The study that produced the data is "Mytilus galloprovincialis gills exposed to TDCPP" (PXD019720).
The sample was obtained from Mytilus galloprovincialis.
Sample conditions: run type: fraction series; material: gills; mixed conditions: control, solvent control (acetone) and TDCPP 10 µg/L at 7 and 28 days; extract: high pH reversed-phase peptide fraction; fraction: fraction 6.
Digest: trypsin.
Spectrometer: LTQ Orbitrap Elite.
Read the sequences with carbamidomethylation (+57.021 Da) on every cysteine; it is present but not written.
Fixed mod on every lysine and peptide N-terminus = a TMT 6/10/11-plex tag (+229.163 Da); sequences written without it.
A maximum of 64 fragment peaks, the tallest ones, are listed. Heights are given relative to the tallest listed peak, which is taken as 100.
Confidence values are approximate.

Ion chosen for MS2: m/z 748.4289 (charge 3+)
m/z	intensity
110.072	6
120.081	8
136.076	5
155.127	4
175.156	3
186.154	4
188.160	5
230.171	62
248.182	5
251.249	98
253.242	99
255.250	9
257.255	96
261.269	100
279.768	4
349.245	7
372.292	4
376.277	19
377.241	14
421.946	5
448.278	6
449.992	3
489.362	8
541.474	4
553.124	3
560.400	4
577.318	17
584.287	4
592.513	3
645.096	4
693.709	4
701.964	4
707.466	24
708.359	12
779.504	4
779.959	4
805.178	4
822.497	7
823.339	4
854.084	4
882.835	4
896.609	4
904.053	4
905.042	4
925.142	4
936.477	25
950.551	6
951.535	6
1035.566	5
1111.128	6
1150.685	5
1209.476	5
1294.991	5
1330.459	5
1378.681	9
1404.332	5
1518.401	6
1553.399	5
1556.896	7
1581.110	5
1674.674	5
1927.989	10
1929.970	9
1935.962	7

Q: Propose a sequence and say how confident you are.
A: FAEMIDKQDFALK [99%]

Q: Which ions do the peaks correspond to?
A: F immonium 120.081; cleaved tag 230.171; a(1) 349.245; y(1) 376.277; b(1) 377.241; b(2) 448.278; y(2) 489.362; y(3) 560.400; b(3) 577.318; y(4) 707.466; b(4) 708.359; y(5) 822.497; b(6) 936.477; y(6) 950.551

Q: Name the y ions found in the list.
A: y1, y2, y3, y4, y5 and y6.